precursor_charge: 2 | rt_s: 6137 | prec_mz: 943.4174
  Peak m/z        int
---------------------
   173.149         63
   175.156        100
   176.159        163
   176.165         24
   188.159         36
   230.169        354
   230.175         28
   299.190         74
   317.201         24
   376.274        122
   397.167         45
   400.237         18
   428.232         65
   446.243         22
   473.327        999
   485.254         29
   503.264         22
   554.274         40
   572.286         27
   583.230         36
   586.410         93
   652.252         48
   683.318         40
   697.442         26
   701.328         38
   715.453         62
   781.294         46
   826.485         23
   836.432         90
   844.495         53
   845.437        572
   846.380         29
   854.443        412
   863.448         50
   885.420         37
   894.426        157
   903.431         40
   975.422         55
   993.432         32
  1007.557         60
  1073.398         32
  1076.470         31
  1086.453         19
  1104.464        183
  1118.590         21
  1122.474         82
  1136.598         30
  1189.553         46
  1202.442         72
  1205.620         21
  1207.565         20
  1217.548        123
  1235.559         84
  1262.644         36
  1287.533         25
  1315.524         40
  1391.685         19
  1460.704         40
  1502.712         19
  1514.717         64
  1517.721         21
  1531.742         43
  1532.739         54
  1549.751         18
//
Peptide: [TMT6plex]-S[Phospho]EGS[Phospho]EYEEIPK[TMT6plex]
Assignment confidence: probable, 90%
Alternative assignments: [TMT6plex]-S[Phospho]EGS[Phospho]EYEELPK[TMT6plex] (unlikely, 5%)
Modified residues: a TMT 6/10/11-plex tag on the N-terminus, phosphorylation on S1, phosphorylation on S4 and a TMT 6/10/11-plex tag on K11; Theoretical neutral mass: 1884.8201 Da; Intensity explained: 46%; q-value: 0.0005; Order not shown by the fragments: E2-G3
What each peak is for the leading candidate:
tag ion	230.169
y(1)	376.274
b(1)	397.167
b(2)-98	428.232
y(2)	473.327
b(3)-98	485.254
b(3)	583.230
y(3)	586.410
b(4)-98	652.252
y(4)-18	697.442
y(4)	715.453
b(5)-98	781.294
y(5)-18	826.485
y(5)	844.495
precursor-98(2+)	894.426
y(6)	1007.557
b(7)-98	1073.398
y(7)-18	1118.590
y(7)	1136.598
b(8)-98	1202.442
y(8)-98	1205.620
y(9)-98	1262.644
b(9)-98	1315.524
y(10)-98	1391.685

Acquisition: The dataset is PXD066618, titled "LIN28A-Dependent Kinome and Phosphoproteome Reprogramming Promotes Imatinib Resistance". Derived from Homo sapiens. The study compares the proteome and phosphoproteome of the K562 chronic myeloid leukemia cell line with an imatinib-resistant derivative (ImR), cultured with or without imatinib, to find mediators of tyrosine kinase inhibitor resistance. Further TMT plexes compare ImR cells with LIN28A shRNA knockdown against scrambled control, and K562 cells overexpressing LIN28A against empty vector. Each run is a high-pH fraction of one multiplexed TMT-11plex pool, so conditions are mixed within each run. SP3 cleanup, LysC/trypsin digestion, TMT-11plex labelling with pervanadate-treated pTyr booster channel; SH2-superbinder pTyr enrichment then Ti4+-IMAC pSer/pThr enrichment; high-pH reversed-phase fractionation; nanoLC C18 on a Q Exactive Plus in DDA mode. Experimental condition: material: cells; medium: IMDM with GlutaMAX and 10% fetal bovine serum; extract: pSer/pThr phosphopeptides (Ti4+-IMAC). Proteolytic enzyme: trypsin. Data were collected with HCD fragmentation on Q Exactive Plus.